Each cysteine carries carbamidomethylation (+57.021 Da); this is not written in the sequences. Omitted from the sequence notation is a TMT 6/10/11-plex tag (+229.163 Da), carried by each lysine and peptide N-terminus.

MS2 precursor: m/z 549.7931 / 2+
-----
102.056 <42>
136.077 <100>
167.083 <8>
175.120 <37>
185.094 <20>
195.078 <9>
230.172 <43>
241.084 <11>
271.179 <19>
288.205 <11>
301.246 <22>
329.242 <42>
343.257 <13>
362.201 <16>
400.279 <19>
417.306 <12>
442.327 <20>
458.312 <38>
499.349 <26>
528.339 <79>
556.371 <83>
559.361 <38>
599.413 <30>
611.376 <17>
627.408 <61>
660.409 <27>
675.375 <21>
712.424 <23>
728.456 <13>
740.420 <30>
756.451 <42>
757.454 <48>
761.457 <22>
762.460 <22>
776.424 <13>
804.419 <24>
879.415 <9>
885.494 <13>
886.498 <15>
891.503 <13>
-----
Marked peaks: b1 +I (343.257), b2 +G (400.279), b3 +Q (528.339), b4 +M[Oxidation] (675.375), b5 +E (804.419), b4-CH4SO (611.376), b5-CH4SO (740.420), a5 (776.424), Imm-E (102.056), Imm-Y (136.077), cleaved tag (230.172)
Call: IGQM[Oxidation]EYL (firm)
Chemical formula: C46[13C]4H80N9[15N]O15S
Precursor mass error: +7.9 ppm
Share of listed intensity explained: 35%
Backbone bonds with an ion: 5 of 6
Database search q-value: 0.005
Protein's organism: Desulfitobacterium hafniense
Neutral mass: 1097.572 Da
Cleavage: one end was not made by the enzyme

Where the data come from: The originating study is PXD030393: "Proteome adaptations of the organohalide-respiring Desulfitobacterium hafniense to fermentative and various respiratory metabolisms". Source species: Desulfitobacterium hafniense DCB-2. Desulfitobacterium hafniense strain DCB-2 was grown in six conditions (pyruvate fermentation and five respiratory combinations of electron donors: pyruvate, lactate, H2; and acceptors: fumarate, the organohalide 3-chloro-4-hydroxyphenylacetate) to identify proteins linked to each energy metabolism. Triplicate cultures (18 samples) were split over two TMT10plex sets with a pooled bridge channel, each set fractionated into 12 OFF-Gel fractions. The sample: strain: DCB-2; material: cells; extract: OFF-Gel peptide fraction; fraction: 01. Enzyme: trypsin. The peptide ions were fragmented by HCD; the mass spectrometer was Orbitrap Fusion Lumos.